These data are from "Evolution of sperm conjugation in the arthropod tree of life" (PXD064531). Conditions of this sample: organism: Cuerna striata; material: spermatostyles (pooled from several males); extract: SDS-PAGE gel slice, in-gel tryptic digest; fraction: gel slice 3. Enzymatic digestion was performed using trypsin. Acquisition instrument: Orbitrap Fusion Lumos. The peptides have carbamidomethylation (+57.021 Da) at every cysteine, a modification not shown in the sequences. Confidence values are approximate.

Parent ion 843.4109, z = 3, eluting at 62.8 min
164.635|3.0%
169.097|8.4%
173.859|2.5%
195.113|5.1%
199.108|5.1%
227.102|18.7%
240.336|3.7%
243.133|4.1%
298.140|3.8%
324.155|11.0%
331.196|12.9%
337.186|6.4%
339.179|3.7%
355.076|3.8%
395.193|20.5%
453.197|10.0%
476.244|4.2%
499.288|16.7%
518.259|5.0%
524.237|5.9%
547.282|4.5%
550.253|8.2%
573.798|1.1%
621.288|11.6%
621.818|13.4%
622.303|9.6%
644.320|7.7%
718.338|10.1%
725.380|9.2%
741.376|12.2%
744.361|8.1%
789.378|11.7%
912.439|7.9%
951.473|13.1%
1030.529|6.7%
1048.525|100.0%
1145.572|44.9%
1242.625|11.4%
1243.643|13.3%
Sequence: EEAPAPAPEPEPAPPPPEPEPAPSK (confidence 0.90)
Modified residues: none | Chemical formula: C114H170N26O39 | Error: -0.4 ppm | Explained intensity: 72% | Source protein: EF-hand domain-containing protein (g.14571, A0A1B6F9K6) | Precursor neutral mass: 2527.211 Da
Peak labels: 331.196 y_3 | 499.288 y_5 | 725.380 y_7 | 951.473 y_9 | 476.244 y_9++ | 1048.525 y_10 | 1145.572 y_11 | 1242.625 y_12 | 621.818 y_12++ | 169.097 internal AP | 195.113 internal PP | 199.108 internal PE-CO | 227.102 internal PE | 298.140 internal EAP | 324.155 internal PEP | 337.186 internal APAP | 395.193 internal PAPE | 453.197 internal PEPE | 518.259 internal PPPPE | 621.288 internal PAPEPE